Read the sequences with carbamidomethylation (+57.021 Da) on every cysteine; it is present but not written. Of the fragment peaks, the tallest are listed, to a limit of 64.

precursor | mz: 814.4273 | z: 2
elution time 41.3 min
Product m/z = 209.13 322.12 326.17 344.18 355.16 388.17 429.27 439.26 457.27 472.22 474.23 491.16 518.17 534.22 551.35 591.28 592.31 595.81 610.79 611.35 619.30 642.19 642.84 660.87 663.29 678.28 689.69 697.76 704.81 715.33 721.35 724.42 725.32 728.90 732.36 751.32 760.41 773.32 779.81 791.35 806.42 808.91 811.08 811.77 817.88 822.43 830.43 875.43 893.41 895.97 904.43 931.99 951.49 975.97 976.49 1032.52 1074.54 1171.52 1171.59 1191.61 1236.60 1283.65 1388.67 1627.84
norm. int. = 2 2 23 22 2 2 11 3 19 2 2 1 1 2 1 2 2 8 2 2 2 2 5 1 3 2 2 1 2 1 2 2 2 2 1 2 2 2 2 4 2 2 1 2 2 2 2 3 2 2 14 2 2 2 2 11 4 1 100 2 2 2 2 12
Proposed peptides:
  ETLIPGIIQCEQAR | almost certain
Formula: C69H118N20O23S
Matched intensity: 68%
Precursor neutral mass: 1626.840 Da
Peak labels: 663.29 is y5 | 791.35 is y6 | 904.43 is y7 | 1074.54 is y9 | 1171.59 is y10 | 642.84 is y11²⁺ | 344.18 is b3 | 457.27 is b4 | 611.35 is b6 | 724.42 is b7 | 326.17 is b3-H2O | 439.26 is b4-H2O | 429.27 is a4 | 1627.84 is precursor

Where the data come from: The biological source of the sample is Caulobacter vibrioides NA1000. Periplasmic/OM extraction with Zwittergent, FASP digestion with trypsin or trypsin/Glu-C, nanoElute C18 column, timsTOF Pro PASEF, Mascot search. Sample conditions: strain: NA1000; medium: PYE. enzyme=trypsin. MS used: timsTOF Pro.